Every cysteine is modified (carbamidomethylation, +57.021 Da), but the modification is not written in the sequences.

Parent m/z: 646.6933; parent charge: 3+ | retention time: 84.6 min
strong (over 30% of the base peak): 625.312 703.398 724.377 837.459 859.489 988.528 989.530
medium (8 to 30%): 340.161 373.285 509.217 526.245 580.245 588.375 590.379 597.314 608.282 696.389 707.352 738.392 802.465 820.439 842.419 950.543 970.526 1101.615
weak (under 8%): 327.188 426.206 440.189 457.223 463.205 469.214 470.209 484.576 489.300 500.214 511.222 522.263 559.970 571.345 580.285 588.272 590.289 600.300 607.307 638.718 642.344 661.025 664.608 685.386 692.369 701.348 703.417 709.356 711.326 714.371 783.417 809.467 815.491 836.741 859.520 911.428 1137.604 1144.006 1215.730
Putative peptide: not identified
Precursor neutral mass: 1937.058 Da

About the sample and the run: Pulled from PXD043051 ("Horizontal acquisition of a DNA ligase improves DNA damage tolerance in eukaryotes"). Biological source: Adineta vaga. Experimental condition: material: whole animal soluble protein extract. The digesting enzyme was trypsin. Data were collected on timsTOF Pro.